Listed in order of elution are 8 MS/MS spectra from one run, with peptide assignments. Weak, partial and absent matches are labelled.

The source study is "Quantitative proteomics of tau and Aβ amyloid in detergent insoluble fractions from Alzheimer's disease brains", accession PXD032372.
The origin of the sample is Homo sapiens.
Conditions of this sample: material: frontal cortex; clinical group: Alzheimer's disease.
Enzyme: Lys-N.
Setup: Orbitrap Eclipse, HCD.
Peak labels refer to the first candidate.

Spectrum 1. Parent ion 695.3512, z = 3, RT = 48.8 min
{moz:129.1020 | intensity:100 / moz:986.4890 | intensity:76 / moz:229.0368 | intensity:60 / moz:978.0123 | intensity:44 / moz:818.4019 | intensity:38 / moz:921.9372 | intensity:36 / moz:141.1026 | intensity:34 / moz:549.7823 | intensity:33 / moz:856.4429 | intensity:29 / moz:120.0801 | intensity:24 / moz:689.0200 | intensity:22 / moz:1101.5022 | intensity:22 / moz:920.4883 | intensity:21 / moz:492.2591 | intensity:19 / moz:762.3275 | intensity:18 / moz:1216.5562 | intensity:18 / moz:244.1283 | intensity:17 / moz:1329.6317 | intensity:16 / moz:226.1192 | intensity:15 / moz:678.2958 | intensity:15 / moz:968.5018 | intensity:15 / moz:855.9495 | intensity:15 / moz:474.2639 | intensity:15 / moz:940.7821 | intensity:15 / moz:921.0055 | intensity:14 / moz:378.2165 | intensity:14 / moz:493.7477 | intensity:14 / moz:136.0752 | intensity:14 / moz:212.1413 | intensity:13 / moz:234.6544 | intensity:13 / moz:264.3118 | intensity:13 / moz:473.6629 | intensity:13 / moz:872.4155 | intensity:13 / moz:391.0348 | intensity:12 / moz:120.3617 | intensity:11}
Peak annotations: y4+ at 474.2639, y7+ +SQE at 818.4019, y9+ +PA at 986.4890, y9++ at 493.7477, y10+ +D at 1101.5022, y11+ +D at 1216.5562, y12+ +L at 1329.6317, y15++ +YGH[Carbamidomethyl] at 872.4155, y16++ +V at 921.9372, b6++ at 378.2165, b9++ +LDD at 549.7823, imm Y at 136.0752
ID: KIVYGH[Carbamidomethyl]LDDPASQEIERG (confidence 35%)
Precursor neutral mass: 2083.032 Da

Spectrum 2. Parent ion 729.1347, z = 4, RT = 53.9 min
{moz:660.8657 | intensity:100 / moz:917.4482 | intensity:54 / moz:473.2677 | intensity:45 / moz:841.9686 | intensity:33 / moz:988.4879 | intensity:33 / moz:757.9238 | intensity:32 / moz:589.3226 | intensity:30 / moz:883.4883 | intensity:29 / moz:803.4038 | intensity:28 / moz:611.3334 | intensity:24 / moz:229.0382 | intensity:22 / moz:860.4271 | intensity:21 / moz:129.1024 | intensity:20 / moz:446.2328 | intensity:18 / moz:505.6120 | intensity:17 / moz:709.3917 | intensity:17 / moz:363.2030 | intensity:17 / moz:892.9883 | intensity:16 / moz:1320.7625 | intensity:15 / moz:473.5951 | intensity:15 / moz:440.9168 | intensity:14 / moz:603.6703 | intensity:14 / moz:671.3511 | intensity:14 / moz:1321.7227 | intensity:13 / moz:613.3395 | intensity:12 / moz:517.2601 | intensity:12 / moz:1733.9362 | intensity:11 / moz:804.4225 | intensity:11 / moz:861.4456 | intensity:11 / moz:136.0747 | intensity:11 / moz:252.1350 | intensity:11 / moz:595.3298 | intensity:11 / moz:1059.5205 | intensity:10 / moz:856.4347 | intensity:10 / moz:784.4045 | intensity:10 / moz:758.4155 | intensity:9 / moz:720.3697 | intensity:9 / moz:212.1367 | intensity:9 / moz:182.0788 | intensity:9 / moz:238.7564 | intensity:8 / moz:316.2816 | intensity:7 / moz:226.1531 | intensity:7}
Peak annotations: y7+ at 803.4038, y8+ +G at 860.4271, y9+ +G at 917.4482, y10+ +A at 988.4879, y11+ +A at 1059.5205, b2+ +KP at 226.1531, b11++ at 611.3334, b12++ +V at 660.8657, b12+++ at 440.9168, b13++ +P at 709.3917, b13+++ at 473.2677, b14++ +P at 757.9238, b14+++ at 505.6120, b16++ +PA at 841.9686, b17+++ +T at 595.3298, b17-H2O++ at 883.4883, int GPP at 252.1350, int PPPA at 363.2030
ID: KPQLAQKPSQDVPPPATAAAGGPPHPQLN[Deamidated] (confidence 85%); or KPQLAQKPSQDVPPPATAAAGGPPHPQ[Deamidated]LN (confidence 5%)
The fragments leave the site open.
Modifications: deamidation on N29
Taxon: Homo sapiens
Precursor neutral mass: 2912.510 Da

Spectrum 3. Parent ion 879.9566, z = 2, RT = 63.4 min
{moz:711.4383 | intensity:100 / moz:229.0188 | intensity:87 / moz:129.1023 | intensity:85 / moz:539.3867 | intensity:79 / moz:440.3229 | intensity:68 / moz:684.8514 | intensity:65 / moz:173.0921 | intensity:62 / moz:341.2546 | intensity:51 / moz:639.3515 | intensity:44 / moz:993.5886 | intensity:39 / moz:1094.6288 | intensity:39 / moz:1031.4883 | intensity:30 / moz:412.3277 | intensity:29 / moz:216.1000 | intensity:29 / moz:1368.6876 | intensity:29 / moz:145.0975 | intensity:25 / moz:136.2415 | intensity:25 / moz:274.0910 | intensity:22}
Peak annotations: b3+ +KVI at 341.2546, b4+ +V at 440.3229, b5+ +V at 539.3867, b7+ +GN[Deamidated] at 711.4383, b10+ +PAN at 993.5886, b11+ +T at 1094.6288, b13+ +NC[Carbamidomethyl] at 1368.6876, b13++ at 684.8514, a4+ at 412.3277, int TA-CO at 145.0975, int TA at 173.0921, int NT at 216.1000
ID: KVIVVGN[Deamidated]PANTNC[Carbamidomethyl]LTAS (confidence 85%)
Modifications: deamidation on N7 and carbamidomethylation on C13
Taxon: Homo sapiens
Precursor neutral mass: 1757.899 Da

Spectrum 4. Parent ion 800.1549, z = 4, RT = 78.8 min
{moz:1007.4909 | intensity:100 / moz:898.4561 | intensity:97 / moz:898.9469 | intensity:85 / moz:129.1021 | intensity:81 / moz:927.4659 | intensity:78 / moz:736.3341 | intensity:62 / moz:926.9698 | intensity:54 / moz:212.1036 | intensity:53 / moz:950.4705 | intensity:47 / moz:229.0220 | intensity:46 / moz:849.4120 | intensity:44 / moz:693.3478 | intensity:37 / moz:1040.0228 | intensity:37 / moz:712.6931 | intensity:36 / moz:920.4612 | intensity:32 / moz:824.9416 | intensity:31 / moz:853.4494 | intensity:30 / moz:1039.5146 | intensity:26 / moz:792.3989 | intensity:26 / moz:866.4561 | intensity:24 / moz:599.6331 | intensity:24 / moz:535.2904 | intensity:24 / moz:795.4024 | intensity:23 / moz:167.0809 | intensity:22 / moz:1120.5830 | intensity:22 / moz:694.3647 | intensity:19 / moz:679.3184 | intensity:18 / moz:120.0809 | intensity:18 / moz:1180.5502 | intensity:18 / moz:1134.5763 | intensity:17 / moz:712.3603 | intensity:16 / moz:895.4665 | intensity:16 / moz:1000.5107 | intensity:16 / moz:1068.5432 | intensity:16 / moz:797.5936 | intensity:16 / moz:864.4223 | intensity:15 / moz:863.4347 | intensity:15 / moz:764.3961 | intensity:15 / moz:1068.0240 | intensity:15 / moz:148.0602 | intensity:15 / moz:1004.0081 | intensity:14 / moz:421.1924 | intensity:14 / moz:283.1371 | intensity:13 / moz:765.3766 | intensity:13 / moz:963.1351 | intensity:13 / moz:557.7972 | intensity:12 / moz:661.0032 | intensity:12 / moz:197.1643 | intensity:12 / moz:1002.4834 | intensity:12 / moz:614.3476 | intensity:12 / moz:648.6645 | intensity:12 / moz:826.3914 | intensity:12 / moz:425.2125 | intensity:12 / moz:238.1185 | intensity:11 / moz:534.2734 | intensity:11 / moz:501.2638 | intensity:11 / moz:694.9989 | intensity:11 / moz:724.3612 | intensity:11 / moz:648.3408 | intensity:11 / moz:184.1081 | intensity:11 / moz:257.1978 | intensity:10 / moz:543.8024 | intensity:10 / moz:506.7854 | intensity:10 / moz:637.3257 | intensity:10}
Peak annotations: y3+ +H[Carbamidomethyl]AH at 421.1924, y4+ +L at 534.2734, y6+ +SD at 736.3341, y7+ +L at 849.4120, y7++ at 425.2125, y8+ +A at 920.4612, y9+ +S at 1007.4909, y10+ +L at 1120.5830, b2+ +KK at 257.1978, b2++ at 129.1021, b10++ at 506.7854, b16++ at 824.9416, b17++ +M[Oxidation] at 898.4561, b19++ +PN at 1004.0081, b20++ +A at 1039.5146, b20+++ at 693.3478, int PNA at 283.1371, b20++ 13C at 1040.0228
ID: KKVADALTNAVAHVDDM[Oxidation]PNALSALSDLH[Carbamidomethyl]AH (confidence 20%); or KKVADALTNAVAHVDDM[Oxidation]PNALSALSDLHAH[Carbamidomethyl] (confidence 20%)
The fragments leave the site open.
Precursor neutral mass: 3196.590 Da

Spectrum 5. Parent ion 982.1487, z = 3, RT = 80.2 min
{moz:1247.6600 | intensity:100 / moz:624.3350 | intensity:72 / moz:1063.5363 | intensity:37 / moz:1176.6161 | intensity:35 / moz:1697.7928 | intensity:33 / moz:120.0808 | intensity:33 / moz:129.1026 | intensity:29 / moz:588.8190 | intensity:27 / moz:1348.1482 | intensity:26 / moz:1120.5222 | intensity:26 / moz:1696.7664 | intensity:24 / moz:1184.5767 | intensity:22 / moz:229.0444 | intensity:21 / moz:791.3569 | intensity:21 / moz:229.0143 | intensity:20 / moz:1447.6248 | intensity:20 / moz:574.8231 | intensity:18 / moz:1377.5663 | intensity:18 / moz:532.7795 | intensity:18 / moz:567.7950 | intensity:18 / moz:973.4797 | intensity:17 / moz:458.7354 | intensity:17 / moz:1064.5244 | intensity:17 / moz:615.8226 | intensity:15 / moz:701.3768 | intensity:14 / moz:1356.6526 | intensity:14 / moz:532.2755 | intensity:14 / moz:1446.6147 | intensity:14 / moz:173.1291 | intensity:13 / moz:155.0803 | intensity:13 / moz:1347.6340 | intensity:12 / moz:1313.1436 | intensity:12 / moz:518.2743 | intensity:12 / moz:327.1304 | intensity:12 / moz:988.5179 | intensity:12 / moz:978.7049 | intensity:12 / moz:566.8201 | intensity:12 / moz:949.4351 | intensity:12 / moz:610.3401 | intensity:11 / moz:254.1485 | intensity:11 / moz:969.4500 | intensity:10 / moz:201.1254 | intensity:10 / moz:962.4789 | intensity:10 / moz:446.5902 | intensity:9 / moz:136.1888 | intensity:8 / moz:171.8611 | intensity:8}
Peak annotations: y16+ at 1696.7664, b2++ +KK at 129.1026, b8++ at 458.7354, b9+ +F at 1063.5363, b9++ at 532.2755, b10+ +L at 1176.6161, b10++ at 588.8190, b11+ +A at 1247.6600, b11++ at 624.3350, b13++ +PG at 701.3768, b11-NH3++ at 615.8226, b25-NH3++ at 1347.6340, int PG at 155.0803, int LS-CO at 173.1291, int LS at 201.1254, int PGV at 254.1485, imm F at 120.0808, b9++ 13C at 532.7795
ID: KKLSENTDFLAPGVSSFTDSNQQESIT via the M+1 peak (confidence 50%); or KKLSENTDFLAPGVSSFTDSN[Deamidated]QQESIT (confidence 5%)
Either deamidation, or the instrument picked a heavier isotope.
Precursor neutral mass: 2943.424 Da (M+1 peak)

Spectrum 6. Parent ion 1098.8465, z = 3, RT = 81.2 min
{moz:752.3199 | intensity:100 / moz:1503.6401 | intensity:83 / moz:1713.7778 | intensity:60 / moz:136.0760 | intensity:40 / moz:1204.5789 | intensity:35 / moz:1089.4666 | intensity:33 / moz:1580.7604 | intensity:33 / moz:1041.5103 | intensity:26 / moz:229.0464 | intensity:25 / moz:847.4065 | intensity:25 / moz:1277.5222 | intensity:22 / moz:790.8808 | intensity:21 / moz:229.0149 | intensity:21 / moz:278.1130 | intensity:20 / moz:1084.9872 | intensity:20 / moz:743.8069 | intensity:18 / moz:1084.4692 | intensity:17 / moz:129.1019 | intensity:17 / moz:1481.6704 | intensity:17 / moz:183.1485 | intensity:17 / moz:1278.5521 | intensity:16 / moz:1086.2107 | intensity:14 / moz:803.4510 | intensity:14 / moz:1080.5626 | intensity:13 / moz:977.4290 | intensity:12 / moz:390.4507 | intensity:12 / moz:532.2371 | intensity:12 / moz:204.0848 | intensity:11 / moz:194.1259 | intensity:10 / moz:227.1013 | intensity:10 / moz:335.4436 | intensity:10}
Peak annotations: y7+ at 847.4065, y11+ at 1277.5222, y13+ +PE at 1503.6401, y13++ at 752.3199, y15+ +PI at 1713.7778, b9+ at 1041.5103, b10+ +Y at 1204.5789, b12+ +YN at 1481.6704, b13+ +V at 1580.7604, b13++ at 790.8808, y13-NH3++ at 743.8069, int PE at 227.1013, int YN at 278.1130, imm Y at 136.0760
ID: KLLNQEEGEYYNVPIPEGDEEGNMELRQ via the M+1 peak (confidence 90%)
Modifications: none
Taxon: Homo sapiens
Precursor neutral mass: 3293.518 Da (M+1 peak)

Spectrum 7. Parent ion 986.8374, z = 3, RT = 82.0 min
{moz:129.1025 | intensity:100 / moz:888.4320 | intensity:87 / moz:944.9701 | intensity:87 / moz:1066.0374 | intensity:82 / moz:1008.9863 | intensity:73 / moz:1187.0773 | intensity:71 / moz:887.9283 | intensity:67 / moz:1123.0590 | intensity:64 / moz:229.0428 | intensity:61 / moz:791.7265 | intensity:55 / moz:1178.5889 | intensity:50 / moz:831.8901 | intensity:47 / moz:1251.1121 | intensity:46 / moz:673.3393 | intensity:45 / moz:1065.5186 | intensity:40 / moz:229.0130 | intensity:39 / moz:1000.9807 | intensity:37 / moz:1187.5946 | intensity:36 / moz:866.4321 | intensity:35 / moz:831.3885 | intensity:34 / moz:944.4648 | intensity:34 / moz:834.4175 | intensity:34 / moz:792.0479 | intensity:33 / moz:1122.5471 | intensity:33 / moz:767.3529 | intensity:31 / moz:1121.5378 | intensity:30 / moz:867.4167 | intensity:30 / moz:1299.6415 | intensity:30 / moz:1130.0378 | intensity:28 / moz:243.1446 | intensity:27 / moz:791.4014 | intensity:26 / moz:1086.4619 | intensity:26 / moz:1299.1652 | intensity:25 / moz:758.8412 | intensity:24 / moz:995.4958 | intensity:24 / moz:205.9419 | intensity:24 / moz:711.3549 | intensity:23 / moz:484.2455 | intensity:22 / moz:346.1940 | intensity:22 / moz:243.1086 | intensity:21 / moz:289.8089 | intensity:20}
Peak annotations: y3+ +VDL at 346.1940, b2+ +KN at 243.1446, b8+ at 866.4321, b15++ at 767.3529, b16++ +Q at 831.3885, b17++ +I at 887.9283, b18++ +L at 944.4648, b19++ +E at 1008.9863, b20++ +L at 1065.5186, b21++ +N at 1122.5471, b15-NH3++ at 758.8412, int LNQQ at 484.2455, b16++ 13C at 831.8901, b17++ 13C at 888.4320
ID: KNPPSARN[Deamidated]GGHETDAQILELNQQLVDL (confidence 75%)
Precursor neutral mass: 2957.490 Da

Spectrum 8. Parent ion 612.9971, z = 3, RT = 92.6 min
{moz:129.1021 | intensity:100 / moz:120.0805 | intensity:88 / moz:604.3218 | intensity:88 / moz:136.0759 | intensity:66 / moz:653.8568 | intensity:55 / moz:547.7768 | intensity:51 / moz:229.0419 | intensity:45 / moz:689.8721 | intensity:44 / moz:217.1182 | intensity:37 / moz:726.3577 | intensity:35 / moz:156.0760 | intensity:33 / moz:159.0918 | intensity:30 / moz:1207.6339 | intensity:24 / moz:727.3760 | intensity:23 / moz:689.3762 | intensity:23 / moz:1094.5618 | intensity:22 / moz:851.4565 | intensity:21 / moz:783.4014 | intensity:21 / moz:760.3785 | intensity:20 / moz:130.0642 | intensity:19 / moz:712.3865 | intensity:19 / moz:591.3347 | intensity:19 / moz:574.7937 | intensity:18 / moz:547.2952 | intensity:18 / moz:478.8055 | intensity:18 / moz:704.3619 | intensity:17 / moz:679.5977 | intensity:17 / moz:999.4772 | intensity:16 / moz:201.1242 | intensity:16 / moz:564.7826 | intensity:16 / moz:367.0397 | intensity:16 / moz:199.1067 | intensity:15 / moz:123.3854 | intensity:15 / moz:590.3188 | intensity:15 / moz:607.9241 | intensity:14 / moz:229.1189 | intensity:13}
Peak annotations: y2+ +TP at 217.1182, b10+ at 1094.5618, b10++ at 547.7768, b11+ +L at 1207.6339, b11++ at 604.3218, b12++ +V at 653.8568, b13++ +A at 689.3762, y2-H2O+ at 199.1067, y14-H2O++ at 760.3785, b5-H2O+ at 547.2952, b13++ 13C at 689.8721
ID: KGLEHVTVDDLVAEITP via the M+1 peak (confidence 90%)
Modifications: none
Taxon: Homo sapiens
Precursor neutral mass: 1835.969 Da (M+1 peak)